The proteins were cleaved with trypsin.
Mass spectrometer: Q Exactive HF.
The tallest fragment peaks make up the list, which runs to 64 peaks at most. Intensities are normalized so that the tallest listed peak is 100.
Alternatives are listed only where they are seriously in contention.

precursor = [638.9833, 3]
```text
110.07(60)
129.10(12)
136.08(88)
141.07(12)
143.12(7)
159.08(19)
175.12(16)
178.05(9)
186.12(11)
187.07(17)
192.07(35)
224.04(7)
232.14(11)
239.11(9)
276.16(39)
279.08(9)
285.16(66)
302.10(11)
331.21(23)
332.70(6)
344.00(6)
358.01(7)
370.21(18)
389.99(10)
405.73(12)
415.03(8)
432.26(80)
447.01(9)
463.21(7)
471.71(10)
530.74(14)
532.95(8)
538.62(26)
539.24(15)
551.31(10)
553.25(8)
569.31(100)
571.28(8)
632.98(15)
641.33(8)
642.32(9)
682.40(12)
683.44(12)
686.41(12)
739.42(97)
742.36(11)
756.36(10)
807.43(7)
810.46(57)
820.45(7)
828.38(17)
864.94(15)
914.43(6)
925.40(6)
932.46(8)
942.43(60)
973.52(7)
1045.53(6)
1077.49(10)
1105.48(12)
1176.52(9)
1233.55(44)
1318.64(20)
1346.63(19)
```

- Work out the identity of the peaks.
  175.12,y1 +R
232.14,y2 +G
331.21,y3 +V
432.26,y4 +T
569.31,y5 +H
285.16,y5++
682.40,y6 +I
739.42,y7 +G
370.21,y7++
810.46,y8 +A
405.73,y8++
973.52,y9 +Y
807.43,y14++
538.62,y14+++
864.94,y15++ +D
187.07,b2 +GE
302.10,b3 +D
571.28,b5 +LR
828.38,b7 +EQ
942.43,b8 +N
471.71,b8++
1105.48,b9 +Y
553.25,b9++
1176.52,b10 +A
1233.55,b11 +G
1346.63,b12 +I
551.31,y5-H2O
276.16,y5-H2O++
332.70,y6-H2O++
925.40,b8-NH3
463.21,b8-NH3++
159.08,a2
914.43,a8
1318.64,a12
632.98,precursor-H2O+++
239.11,internal-HT
110.07,imm H
136.08,imm Y

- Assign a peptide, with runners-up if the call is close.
  GEDLREQNYAGIHTVGR
Probability: 0.99
Other candidates: none found